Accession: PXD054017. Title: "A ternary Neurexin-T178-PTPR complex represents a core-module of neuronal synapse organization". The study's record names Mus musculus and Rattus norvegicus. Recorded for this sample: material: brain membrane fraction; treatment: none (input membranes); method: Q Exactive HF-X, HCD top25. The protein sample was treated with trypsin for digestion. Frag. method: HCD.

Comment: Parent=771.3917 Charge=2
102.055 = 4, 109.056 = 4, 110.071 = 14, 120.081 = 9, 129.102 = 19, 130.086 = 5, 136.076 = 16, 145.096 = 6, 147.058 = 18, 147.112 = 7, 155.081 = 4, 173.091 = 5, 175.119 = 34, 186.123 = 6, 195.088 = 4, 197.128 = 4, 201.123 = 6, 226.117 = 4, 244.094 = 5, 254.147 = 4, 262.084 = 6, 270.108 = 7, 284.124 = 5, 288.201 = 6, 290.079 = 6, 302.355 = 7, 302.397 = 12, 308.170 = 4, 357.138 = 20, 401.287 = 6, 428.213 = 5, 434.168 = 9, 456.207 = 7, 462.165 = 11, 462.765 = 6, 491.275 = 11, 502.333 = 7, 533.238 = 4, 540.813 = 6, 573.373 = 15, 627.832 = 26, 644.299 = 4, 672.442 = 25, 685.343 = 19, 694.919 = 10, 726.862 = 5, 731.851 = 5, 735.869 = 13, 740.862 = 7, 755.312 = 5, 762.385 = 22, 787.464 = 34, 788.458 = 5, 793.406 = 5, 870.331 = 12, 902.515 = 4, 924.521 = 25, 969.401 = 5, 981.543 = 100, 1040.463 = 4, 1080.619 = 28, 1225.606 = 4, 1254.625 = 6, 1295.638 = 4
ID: ATDC[Propionamide]VGHDVATLLR
Posterior probability: 90%
Alternatives: nothing close
Molecular formula: C64H108N20O22S
Calculated monoisotopic mass: 1540.7668 Da
Mass error: +1.3 ppm
Bonds covered: 13 of 13
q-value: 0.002
Species: Mus musculus
Precursor neutral mass: 1540.769 Da
Peak identities: 110.07 -> imm(H), 145.10 -> a2, 155.08 -> b2-H2O, 173.09 -> b2, 175.12 -> y1, 195.09 -> internal-GH, 262.08 -> internal-DC[Propionamide]-CO, 270.11 -> b3-H2O, 288.20 -> y2, 290.08 -> internal-DC[Propionamide], 401.29 -> y3, 434.17 -> a4, 462.17 -> b4, 462.77 -> y8 2+, 491.28 -> y9 2+, 502.33 -> y4, 540.81 -> y10 2+, 573.37 -> y5, 627.83 -> y11 2+, 672.44 -> y6, 685.34 -> y12 2+, 726.86 -> y13-H2O 2+, 735.87 -> y13 2+, 755.31 -> b7, 762.39 -> precursor-H2O 2+, 787.46 -> y7, 788.46 -> y7 isotope, 870.33 -> b8, 924.52 -> y8, 969.40 -> b9, 981.54 -> y9, 1040.46 -> b10, 1080.62 -> y10